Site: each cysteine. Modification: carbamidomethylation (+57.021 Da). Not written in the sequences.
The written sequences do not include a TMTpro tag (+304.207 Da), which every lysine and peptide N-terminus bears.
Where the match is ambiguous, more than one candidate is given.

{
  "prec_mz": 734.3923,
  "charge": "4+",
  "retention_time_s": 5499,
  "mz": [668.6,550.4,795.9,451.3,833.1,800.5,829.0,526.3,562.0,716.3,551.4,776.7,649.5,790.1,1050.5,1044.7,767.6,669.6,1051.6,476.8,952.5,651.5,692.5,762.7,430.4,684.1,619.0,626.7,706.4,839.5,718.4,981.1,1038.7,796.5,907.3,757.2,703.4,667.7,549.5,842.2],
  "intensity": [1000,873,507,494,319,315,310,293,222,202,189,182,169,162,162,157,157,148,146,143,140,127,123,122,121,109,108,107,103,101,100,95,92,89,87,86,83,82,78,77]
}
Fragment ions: 430.4 (y5++); 451.3 (y1); 550.4 (y2); 551.4 (y2 13C); 649.5 (y3); 668.6 (b10++); 692.5 (y9++); 762.7 (y4); 767.6 (b12-H2O++); 776.7 (b12++); 800.5 (y11++); 833.1 (b13-H2O++); 839.5 (b5); 842.2 (b13++); 907.3 (y13++); 952.5 (b6); 981.1 (b15++); 1038.7 (b16++)
Interpretation: EGNYAIVANVESMDYDPLVVK (99%)
Mods: only the fixed ones | Formula: C119[13C]14H210N26[15N]4O41S | Precursor error: +2.0 ppm | Cleavages seen: 12 of 20 | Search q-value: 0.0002 | Protein: Exocyst complex component 4 (EXOC4, Q96A65) | Measured neutral mass: 2933.540 Da | Order not fixed by the main ion series: E1-A5, V7-A8, N9-V10, E11-S12, D14-Y15

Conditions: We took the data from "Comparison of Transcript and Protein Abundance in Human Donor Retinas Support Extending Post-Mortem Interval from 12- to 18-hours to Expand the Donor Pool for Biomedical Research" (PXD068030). Organism(s): Homo sapiens. The sample: material: retina (macular punch inferior to fovea); mixed in multiplex: post-mortem interval 12 h and 18 h, 7 donors; fraction: high pH fraction 24% acetonitrile. The proteins had been digested by trypsin. Setup: Orbitrap Eclipse, CID. MS2 resolution: low (0.5 m/z tolerance).